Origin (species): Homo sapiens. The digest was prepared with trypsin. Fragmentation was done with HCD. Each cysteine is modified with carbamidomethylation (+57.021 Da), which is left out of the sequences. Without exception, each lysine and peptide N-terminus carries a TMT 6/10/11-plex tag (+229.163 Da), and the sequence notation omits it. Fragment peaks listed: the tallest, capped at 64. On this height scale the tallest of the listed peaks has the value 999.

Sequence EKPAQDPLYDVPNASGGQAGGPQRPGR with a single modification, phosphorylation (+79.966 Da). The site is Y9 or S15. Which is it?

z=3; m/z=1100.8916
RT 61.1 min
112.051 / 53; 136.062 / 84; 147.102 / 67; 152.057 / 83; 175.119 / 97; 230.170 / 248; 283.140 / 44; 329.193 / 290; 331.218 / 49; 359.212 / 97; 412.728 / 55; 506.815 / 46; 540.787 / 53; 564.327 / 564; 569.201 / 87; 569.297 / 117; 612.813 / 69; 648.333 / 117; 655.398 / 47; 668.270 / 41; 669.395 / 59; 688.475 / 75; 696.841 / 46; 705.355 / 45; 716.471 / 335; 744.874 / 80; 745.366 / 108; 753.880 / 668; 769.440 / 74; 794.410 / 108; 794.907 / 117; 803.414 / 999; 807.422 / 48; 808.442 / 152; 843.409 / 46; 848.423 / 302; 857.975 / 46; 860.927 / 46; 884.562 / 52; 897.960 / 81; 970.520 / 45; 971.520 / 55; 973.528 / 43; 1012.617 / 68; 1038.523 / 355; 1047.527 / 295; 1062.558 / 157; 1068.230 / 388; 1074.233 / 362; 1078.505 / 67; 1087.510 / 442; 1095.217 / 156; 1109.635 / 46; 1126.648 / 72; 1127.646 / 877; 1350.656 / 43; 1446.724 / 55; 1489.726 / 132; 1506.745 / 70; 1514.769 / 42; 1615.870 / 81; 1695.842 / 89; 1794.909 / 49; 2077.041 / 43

The ion evidence from y16++ at 753.880, y17++ at 803.414 and b10++ at 848.423 matches a modified Y9 and not a modification on S15. Result: site Y9, EKPAQDPLY[Phospho]DVPNASGGQAGGPQRPGR.

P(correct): 0.99
Explained peaks: y1 175.119 | whole tag 230.170 | int PNA 283.140 | y3 329.193 | a1 331.218 | b1 359.212 | y8++ 412.728 | b5++ 506.815 | y11++ 540.787 | b6++ 564.327 | int DPLY[Phospho] 569.201 | y12++ 569.297 | y13++ 612.813 | y14++ 648.333 | int PLY[Phospho]DV 668.270 | b8++ 669.395 | a2 688.475 | y15-NH3++ 696.841 | y15++ 705.355 | b2 716.471 | y16-H2O++ 744.874 | y16-NH3++ 745.366 | y16++ 753.880 | y17-H2O++ 794.410 | y17-NH3++ 794.907 | y17++ 803.414 | y8-NH3 807.422 | b10++ 848.423 | y18++ 860.927 | b4 884.562 | b11++ 897.960 | b5 1012.617 | parent-H3PO4+++ 1068.230 | y21-H2O++ 1078.505 | y21++ 1087.510 | parent-NH3+++ 1095.217 | b6-H2O 1109.635 | b6 1127.646 | y16-NH3 1489.726 | y16 1506.745 | b10 1695.842 | b11 1794.909 | b14 2077.041